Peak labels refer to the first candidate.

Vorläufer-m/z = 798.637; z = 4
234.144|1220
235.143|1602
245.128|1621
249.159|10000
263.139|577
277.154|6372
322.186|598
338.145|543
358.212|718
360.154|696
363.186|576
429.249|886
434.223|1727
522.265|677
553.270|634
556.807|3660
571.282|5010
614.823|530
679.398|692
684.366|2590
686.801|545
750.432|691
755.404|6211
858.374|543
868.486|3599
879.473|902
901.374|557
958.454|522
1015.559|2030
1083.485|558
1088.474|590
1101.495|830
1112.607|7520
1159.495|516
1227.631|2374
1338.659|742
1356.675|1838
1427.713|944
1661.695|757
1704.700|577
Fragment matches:
mz,ion
234.144,y(2)
235.143,int YV-CO
245.128,int PF
249.159,a(2)
263.139,int YV
277.154,b(2)
322.186,int AIH
338.145,int HAE
358.212,b(3)-H2O
360.154,int DPF
363.186,y(3)
429.249,int PFIA
434.223,y(4)
553.270,y(5)-H2O
556.807,y(10)²⁺
571.282,y(5)
684.366,y(6)
755.404,y(7)
868.486,y(8)
1015.559,y(9)
1112.607,y(10)
1227.631,y(11)
1338.659,y(12)-H2O
1356.675,y(12)
1427.713,y(13)
Peptide: IYVSDDGK[Carbamyl]AHFSISNSAEDPFIAIHAESK [very low, 35%]
Neutral mass: 3190.519 Da

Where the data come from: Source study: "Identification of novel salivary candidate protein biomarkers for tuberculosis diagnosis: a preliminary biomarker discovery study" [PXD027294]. In terms of species, the sample is from Homo sapiens. Sample conditions: material: saliva. Enzyme: trypsin. MS/MS on Q Exactive, fragmentation by HCD.